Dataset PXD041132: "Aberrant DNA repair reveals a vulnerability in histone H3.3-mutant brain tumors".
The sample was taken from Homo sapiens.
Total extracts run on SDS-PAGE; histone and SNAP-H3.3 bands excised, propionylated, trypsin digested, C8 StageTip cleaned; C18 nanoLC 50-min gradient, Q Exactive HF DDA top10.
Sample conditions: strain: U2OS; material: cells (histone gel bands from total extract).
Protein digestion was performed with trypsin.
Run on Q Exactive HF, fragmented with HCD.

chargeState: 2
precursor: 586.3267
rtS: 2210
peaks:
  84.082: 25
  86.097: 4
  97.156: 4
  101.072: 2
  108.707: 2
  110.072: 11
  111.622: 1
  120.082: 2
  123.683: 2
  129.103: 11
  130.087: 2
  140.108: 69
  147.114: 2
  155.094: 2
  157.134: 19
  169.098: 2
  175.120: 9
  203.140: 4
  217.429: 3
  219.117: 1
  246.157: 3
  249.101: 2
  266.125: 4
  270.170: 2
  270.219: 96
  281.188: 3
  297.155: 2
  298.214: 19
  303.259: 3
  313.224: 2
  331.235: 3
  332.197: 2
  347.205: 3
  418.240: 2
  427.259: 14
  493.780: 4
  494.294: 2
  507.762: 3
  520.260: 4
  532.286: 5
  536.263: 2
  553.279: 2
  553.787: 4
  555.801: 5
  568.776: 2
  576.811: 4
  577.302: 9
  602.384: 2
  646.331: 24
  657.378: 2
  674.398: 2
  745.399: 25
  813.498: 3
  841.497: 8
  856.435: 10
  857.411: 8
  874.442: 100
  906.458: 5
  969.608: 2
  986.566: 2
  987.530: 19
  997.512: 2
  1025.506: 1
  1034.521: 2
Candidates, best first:
1) K(+56.03)IEVNNATAR [highly likely, 90%]
Precursor mass error: +2.7 ppm
What each peak is: y1 175.120; y2 246.157; y3 347.205; y4 418.240; y5 532.286; y6 646.331; y7 745.399; y8 874.442; y9 987.530; b2 298.214; b3 427.259; y8-H2O 856.435; y8-NH3 857.411; b2-NH3 281.188; a1 157.134; a2 270.219; immonium L/I 86.097